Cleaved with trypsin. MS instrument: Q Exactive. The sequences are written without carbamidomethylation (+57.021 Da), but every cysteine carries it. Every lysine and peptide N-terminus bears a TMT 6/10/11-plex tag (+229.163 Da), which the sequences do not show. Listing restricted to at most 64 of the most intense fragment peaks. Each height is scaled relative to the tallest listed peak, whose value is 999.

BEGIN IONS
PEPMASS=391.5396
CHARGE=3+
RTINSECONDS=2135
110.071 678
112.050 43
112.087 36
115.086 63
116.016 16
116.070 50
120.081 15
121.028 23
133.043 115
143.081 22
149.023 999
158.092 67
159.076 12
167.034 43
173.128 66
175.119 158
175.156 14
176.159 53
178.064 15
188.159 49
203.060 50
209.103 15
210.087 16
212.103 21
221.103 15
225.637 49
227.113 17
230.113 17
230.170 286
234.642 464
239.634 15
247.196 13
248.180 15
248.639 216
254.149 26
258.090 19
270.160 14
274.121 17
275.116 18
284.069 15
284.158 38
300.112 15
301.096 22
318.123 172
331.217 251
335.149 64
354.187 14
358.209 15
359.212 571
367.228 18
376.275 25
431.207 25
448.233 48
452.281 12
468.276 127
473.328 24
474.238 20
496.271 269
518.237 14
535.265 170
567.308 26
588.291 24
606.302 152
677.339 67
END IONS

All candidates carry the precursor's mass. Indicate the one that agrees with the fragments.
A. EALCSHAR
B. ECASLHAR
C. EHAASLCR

Answer: C
The b and y ions that match come to 2 for A, 2 for B and 11 for C.

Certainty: very strong, 99%
Assigned peaks: 175.119 (y1); 335.149 (y2); 448.233 (y3); 535.265 (y4); 606.302 (y5); 677.339 (y6); 359.212 (b1); 496.271 (b2); 248.639 (b2++); 567.308 (b3); 284.158 (b3++); 158.092 (y1-NH3); 318.123 (y2-NH3); 431.207 (y3-NH3); 518.237 (y4-NH3); 588.291 (y5-H2O); 239.634 (b2-H2O++); 354.187 (b5-H2O++); 331.217 (a1); 468.276 (a2); 115.086 (AA-CO internal); 143.081 (AA internal); 159.076 (AS internal); 209.103 (HA internal); 212.103 (AAS-H2O internal); 230.113 (AAS internal); 274.121 (LC internal); 110.071 (imm(H)); 112.087 (imm(R-NH3)); 133.043 (imm(C(cam))); 230.170 (tag ion)